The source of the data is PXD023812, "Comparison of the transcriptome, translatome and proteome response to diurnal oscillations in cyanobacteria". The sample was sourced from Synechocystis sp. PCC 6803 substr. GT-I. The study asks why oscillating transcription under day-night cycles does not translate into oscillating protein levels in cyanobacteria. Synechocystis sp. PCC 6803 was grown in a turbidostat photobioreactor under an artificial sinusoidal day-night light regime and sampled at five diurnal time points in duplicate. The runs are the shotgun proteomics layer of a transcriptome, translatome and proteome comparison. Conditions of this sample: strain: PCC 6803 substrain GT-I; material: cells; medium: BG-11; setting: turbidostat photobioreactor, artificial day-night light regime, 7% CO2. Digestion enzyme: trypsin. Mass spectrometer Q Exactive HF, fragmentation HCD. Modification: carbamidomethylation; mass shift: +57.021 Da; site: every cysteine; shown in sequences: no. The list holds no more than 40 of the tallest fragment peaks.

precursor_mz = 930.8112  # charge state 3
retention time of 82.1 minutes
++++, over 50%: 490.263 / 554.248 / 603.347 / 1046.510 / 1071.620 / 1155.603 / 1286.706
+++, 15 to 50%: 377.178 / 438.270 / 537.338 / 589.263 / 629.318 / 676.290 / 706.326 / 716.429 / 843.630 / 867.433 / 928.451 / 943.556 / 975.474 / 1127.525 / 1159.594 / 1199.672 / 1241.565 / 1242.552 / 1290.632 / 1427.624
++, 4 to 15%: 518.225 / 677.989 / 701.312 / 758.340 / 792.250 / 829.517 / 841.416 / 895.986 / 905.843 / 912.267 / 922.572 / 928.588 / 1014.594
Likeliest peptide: TALDN[Deamidated]LFTEADQAISQGANLIILSDR [75%]
Fragment matches:
- 377.18: y3
- 490.26: y4
- 603.35: y5
- 629.32: b6
- 716.43: y6
- 829.52: y7
- 943.56: y8
- 1014.59: y9
- 1071.62: y10
- 1199.67: y11
- 1286.71: y12